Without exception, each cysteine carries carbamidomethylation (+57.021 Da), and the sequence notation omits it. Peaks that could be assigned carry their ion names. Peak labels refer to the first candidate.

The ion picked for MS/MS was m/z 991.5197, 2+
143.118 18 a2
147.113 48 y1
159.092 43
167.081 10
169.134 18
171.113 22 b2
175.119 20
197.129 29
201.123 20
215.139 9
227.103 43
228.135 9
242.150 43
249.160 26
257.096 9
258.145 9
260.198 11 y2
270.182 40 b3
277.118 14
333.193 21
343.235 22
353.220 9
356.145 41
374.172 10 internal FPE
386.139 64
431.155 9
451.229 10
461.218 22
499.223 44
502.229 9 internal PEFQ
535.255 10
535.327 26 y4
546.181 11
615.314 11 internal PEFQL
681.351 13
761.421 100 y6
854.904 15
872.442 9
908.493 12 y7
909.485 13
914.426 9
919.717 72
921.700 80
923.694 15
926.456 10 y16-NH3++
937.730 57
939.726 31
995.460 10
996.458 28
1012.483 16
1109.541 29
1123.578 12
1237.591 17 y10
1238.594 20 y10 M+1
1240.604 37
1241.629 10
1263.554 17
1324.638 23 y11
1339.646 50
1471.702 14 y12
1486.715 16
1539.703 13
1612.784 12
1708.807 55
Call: IGVLQFSN[Deamidated]DVFPEFQLK
Confidence in the match: 0.80
Also possible: none close
Measured neutral mass: 1981.025 Da

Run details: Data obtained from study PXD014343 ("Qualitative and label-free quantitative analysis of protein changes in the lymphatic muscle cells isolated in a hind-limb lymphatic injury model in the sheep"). Source species: Ovis aries. Sample details: material: primary lymphatic muscle cells (cultured); medium: DMEM high glucose with 10% fetal bovine serum; pooling: cells pooled from three sheep by leg of origin. The proteins underwent trypsin digestion. The instrument in this experiment was Q Exactive.